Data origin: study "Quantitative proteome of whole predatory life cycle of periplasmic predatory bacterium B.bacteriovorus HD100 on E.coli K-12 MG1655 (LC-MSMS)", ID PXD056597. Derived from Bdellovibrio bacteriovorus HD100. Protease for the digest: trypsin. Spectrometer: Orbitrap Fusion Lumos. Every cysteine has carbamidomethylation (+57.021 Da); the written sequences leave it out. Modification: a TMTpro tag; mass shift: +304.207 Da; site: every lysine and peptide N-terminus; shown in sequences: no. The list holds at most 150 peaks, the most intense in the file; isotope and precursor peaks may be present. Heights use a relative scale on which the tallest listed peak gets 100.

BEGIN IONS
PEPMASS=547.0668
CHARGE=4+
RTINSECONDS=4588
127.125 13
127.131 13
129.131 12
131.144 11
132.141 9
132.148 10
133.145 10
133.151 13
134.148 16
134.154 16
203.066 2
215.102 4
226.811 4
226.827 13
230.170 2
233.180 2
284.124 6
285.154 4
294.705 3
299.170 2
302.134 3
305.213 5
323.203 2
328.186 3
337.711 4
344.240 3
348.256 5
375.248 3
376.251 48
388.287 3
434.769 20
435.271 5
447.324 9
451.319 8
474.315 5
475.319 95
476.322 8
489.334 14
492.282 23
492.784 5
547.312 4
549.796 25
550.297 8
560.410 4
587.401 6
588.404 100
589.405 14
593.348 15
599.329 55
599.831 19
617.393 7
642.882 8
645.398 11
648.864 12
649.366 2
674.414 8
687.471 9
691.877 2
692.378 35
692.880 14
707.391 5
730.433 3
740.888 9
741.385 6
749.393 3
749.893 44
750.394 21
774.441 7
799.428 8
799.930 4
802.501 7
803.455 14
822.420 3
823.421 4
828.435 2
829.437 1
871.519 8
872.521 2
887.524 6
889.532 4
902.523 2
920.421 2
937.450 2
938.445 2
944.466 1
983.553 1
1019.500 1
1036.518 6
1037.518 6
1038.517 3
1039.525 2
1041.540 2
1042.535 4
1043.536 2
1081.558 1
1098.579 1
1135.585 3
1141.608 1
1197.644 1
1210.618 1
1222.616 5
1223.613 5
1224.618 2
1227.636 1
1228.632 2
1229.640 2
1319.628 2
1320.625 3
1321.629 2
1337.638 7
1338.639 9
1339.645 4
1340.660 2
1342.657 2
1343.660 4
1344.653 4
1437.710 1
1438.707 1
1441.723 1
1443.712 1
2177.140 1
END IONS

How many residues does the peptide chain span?
Residue count: 14.

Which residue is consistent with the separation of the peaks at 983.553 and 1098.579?
Measured gap 115.026 versus residue mass 115.027: a match to aspartate (D).

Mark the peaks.
588.404 = b3, 475.319 = b2, 599.329 = y7++, 376.251 = b1, 749.893 = y10++, 692.378 = y9++, 549.796 = y6++, 492.282 = y5++, 750.394 = y10++ M+1, 434.769 = y4++, 599.831 = y7++ M+1, 134.148 = reporter, 134.154 = reporter, 692.880 = y9++ M+1, 589.405 = b3 M+1, 127.125 = reporter, 133.151 = reporter, 127.131 = reporter, 648.864 = y8++, 129.131 = reporter, 131.144 = reporter, 132.148 = reporter, 133.145 = reporter, 740.888 = y10-H2O++, 447.324 = a2, 687.471 = b4, 132.141 = reporter, 550.297 = y6++ M+1, 871.519 = b6-H2O, 476.322 = b2 M+1, 799.428 = y11++, 802.501 = b5, 284.124 = internal VDS-H2O, 741.385 = y10-H2O++ M+1, 435.271 = y4++ M+1, 305.213 = whole tag, 348.256 = a1, 492.784 = y5++ M+1, 215.102 = internal VD, 560.410 = a3, 799.930 = y11++ M+1, 889.532 = b6, 328.186 = internal LVD, 302.134 = internal VDS, 649.366 = y8++ M+1, 203.066 = internal DS, 872.521 = b6-H2O M+1, 1081.558 = y6-NH3, 1098.579 = y6, 1197.644 = y7, 983.553 = y5

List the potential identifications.
AVLVDSVVDDKFNR, confident, 99%
Likely interfering peptide: ALQGEVVGQILEGHK [z=4] - 451.319 = y1, 489.334 = b2, 617.393 = b3, 645.398 = y3, 674.414 = b4, 774.441 = y4, 803.455 = b5, 887.524 = y5, 902.523 = b6